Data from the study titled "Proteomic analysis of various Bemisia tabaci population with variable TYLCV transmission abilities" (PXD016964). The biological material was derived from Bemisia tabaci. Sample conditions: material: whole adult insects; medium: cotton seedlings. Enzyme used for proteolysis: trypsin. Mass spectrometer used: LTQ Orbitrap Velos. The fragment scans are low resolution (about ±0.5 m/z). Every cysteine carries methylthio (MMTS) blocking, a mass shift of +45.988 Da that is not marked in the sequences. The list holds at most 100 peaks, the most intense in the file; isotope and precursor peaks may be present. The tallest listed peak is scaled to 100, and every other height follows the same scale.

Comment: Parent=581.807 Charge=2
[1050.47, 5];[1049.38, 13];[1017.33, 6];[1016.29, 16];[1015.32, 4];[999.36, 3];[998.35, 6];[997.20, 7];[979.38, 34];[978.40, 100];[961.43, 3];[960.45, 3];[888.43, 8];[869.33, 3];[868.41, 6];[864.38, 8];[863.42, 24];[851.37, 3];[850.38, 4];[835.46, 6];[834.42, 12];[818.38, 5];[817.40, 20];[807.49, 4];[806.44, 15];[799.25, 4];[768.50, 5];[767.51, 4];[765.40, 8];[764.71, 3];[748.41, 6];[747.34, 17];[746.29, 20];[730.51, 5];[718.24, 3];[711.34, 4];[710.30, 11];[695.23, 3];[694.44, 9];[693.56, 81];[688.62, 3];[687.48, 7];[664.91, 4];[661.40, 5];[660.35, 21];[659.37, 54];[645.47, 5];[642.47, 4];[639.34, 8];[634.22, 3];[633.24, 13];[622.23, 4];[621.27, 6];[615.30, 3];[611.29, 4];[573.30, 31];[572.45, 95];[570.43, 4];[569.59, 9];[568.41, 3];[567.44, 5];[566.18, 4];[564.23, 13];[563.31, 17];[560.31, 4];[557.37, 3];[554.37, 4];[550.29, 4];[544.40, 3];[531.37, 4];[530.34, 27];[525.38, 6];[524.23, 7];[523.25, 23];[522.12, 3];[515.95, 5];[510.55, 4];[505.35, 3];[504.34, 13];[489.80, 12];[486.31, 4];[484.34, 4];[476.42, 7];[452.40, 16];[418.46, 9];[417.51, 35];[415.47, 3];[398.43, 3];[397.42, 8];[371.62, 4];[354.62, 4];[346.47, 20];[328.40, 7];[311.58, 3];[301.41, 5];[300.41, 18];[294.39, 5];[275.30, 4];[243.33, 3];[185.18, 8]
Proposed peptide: IADGFELAAQK (0.99)
Modified residues: none
Calculated monoisotopic mass: 1161.6030 Da
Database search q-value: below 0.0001
Protein: T-complex protein 1 subunit epsilon (BEMITA_LOCUS4032, A0A9P0A258)
Protein positions: 134-144
Residues whose order the peaks leave open: none
Ion assignments:
- 978.40: y9+
- 572.45: parent-H2O++
- 659.37: y6+
- 417.51: y4+
- 979.38: y9+ M+1
- 530.34: y5+
- 863.42: y8+
- 660.35: y6+ M+1
- 817.40: b8+
- 746.29: b7+
- 1016.29: b10+
- 806.44: y7+
- 633.24: b6+
- 504.34: b5+
- 1049.38: y10+
- 489.80: y9++
- 418.46: y4+ M+1
- 185.18: b2+
- 864.38: y8+ M+1
- 888.43: b9+
- 1017.33: b10+ M+1
- 1050.47: y10+ M+1
- 818.38: b8+ M+1
- 486.31: b5-H2O+
- 275.30: y2+
- 531.37: y5+ M+1
- 807.49: y7+ M+1
- 505.35: b5+ M+1
- 615.30: b6-H2O+
- 634.22: b6+ M+1
- 960.45: y9-H2O+